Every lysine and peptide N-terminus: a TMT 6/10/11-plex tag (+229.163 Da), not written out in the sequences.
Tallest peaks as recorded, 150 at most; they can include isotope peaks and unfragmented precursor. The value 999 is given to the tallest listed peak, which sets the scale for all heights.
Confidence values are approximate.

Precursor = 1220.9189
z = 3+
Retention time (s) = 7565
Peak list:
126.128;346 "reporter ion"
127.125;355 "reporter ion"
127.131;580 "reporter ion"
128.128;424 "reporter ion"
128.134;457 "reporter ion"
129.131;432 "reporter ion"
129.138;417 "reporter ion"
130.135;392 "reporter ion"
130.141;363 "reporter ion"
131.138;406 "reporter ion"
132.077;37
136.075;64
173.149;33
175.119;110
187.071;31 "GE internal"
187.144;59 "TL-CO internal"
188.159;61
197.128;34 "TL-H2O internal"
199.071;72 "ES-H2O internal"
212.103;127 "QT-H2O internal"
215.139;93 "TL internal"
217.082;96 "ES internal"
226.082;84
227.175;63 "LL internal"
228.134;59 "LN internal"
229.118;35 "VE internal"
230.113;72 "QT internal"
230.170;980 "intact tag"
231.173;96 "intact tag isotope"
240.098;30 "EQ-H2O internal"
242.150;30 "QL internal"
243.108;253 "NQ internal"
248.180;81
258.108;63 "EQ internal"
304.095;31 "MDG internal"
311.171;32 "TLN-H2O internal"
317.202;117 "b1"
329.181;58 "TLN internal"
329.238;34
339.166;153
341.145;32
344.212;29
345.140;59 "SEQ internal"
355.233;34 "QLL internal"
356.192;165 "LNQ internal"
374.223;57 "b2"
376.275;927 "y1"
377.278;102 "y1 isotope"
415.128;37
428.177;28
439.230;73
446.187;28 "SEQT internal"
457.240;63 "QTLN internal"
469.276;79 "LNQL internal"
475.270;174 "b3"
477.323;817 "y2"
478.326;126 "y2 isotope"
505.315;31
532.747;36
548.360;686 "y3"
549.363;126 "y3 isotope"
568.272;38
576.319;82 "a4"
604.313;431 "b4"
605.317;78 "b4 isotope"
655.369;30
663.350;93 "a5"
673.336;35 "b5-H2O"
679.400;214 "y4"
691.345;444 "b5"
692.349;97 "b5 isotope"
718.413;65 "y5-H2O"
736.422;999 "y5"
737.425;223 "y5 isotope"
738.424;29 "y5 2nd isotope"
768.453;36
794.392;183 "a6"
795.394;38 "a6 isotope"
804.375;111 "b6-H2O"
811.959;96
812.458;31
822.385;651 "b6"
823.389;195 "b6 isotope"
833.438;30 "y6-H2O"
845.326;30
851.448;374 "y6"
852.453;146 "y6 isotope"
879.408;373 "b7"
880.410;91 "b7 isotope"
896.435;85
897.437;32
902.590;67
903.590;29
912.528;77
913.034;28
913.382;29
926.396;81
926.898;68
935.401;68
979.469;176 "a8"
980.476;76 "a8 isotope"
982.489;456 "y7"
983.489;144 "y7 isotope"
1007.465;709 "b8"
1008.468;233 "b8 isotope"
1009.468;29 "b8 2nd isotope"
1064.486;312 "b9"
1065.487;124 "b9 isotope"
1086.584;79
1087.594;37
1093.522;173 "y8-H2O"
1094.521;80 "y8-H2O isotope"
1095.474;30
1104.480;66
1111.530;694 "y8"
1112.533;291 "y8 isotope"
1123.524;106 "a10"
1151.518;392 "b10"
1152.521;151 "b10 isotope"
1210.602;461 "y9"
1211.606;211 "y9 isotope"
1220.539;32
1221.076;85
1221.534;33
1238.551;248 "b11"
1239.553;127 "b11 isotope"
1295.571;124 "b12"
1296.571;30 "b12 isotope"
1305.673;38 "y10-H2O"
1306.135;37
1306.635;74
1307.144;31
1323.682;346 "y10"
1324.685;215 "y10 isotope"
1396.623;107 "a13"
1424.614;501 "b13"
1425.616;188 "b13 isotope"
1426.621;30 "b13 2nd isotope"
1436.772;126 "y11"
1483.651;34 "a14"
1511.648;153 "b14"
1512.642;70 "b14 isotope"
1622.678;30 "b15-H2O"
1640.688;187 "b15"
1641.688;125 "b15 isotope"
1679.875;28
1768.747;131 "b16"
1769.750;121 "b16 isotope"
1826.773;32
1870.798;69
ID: SGTESMGQGSSGESEQTLNQLLVEMDGMATK
Confidence: 99%
Not ruled out: -
Modified residues: only the fixed ones | Elemental formula: C143[13C]8H252N38[15N]2O58S3 | Monoisotopic mass: 3659.7370 Da | Precursor mass error: -0.6 ppm | From protein: EG:100G10.7 protein (Spg7, O76867) | Measured neutral mass: 3659.735 Da | Residues whose order the peaks leave open: T17-Q20

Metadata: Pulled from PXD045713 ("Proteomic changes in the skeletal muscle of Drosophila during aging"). Derived from Drosophila melanogaster. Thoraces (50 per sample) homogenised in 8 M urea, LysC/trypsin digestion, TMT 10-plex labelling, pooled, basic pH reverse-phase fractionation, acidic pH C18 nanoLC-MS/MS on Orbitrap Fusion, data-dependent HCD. Sample details: run type: fraction series; strain: w1118; material: thorax (skeletal muscle), male; mixed conditions: age 1 week and 8 weeks; fraction: 11. The protein sample was treated with trypsin for digestion. Acquired on Orbitrap Fusion with HCD.